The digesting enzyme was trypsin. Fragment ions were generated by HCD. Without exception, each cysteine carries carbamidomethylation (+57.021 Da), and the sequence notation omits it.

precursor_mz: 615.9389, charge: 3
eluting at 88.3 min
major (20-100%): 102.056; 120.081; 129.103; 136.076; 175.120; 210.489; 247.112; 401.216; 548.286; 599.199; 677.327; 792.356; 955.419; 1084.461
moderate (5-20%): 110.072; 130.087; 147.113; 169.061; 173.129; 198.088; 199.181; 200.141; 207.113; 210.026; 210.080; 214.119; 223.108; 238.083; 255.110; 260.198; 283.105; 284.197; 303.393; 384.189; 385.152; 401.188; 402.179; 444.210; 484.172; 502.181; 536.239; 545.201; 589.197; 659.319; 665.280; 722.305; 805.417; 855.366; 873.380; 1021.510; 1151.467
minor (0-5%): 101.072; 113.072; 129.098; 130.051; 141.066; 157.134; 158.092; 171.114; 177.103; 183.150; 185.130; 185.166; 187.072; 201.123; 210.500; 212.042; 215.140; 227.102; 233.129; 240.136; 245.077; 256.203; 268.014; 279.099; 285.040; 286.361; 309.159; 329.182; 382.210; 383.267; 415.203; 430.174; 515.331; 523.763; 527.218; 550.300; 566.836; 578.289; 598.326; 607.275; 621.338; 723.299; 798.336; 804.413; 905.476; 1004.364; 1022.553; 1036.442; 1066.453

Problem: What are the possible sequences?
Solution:
  EGGGFDAKEYDEFPER [99%]

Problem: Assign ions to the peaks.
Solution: y1 at 175.120; y3 at 401.216; y4 at 548.286; y5 at 677.327; y6 at 792.356; y7 at 955.419; y8 at 1084.461; b2 at 187.072; b13++ at 723.299; y1-NH3 at 158.092; y3-NH3 at 384.189; y5-H2O at 659.319; y8-H2O at 1066.453; b2-H2O at 169.061; b4-H2O at 283.105; b5-H2O at 430.174; b6-H2O at 545.201; b9-H2O at 873.380; b10-H2O at 1036.442; b11-H2O at 1151.467; a1 at 102.056; int AK at 200.141; int PE at 227.102; int DE at 245.077; int YD at 279.099; int AKE at 329.182; int DAKE at 444.210; int KEYD at 536.239; immonium F at 120.081; immonium Y at 136.076

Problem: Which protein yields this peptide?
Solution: Alpha-aminoadipic semialdehyde synthase, mitochondrial (BEST:CK02318, Q6NP53), residues 309 to 324; the same sequence is also encoded elsewhere (other genes: 1).

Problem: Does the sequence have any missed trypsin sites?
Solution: The chain stayed uncut after K8, which makes 1.

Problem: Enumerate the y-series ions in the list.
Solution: y1, y3, y4, y5, y6, y7 and y8.